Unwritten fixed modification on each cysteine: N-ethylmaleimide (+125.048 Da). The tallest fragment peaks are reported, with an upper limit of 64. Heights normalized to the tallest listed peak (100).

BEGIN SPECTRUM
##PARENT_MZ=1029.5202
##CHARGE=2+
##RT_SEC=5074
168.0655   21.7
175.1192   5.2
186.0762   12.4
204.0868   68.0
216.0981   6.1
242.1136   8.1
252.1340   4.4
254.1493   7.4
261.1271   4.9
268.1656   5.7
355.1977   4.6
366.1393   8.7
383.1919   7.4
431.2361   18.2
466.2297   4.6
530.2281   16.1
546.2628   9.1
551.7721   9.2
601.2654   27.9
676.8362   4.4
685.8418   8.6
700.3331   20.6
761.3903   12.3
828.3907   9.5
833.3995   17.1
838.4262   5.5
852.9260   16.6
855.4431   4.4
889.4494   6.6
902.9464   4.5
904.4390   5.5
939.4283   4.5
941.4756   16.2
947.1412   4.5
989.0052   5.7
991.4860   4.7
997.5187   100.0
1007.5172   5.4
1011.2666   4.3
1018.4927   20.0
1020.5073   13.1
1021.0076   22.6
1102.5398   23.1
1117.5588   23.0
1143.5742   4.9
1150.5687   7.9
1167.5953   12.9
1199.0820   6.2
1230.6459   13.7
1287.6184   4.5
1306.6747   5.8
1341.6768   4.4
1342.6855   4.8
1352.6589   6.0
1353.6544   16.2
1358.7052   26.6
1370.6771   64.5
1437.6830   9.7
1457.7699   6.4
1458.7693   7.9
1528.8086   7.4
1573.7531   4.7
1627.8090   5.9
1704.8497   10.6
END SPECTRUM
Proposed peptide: [Delta:H(2)C(2)]-INEM[Oxidation]AVQIVEQSKDQQR
Match confidence: 85%
Modifications: an acetaldehyde adduct on the N-terminus and oxidation on M4; Intensity explained: 51%; Bonds covered: 13 of 16; Protein match: T-complex protein 1 subunit eta (CCT7, Q9VHL2); Residues: 135-151; Order taken from the database: I1-N2, S12-K13
Peak annotations:
y1: 175.1192
b2: 254.1493
a3: 355.1977
b3: 383.1919
y3: 431.2361
b4-CH4SO: 466.2297
b4: 530.2281
y4: 546.2628
b5: 601.2654
b6: 700.3331
y6: 761.3903
b7: 828.3907
y14^2: 838.4262
y7: 889.4494
y15^2: 902.9464
b8: 941.4756
precursor-CH4SO^2: 997.5187
y8: 1018.4927
precursor-H2O^2: 1020.5073
precursor-NH3^2: 1021.0076
y9: 1117.5588
y10: 1230.6459
y11-NH3: 1341.6768
y11-NH3 M+1: 1342.6855
y11: 1358.7052
y12: 1457.7699
y12 M+1: 1458.7693
y13: 1528.8086
b14: 1627.8090

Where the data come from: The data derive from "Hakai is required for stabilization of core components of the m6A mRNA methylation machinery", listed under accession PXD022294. Species: Drosophila melanogaster. Experimental condition: strain: S2R+; material: cells; silac mix: Hakai knockdown (heavy) vs lacZ control knockdown (light), forward. Enzyme used for proteolysis: trypsin. How were the spectra acquired? On Q Exactive Plus, using HCD.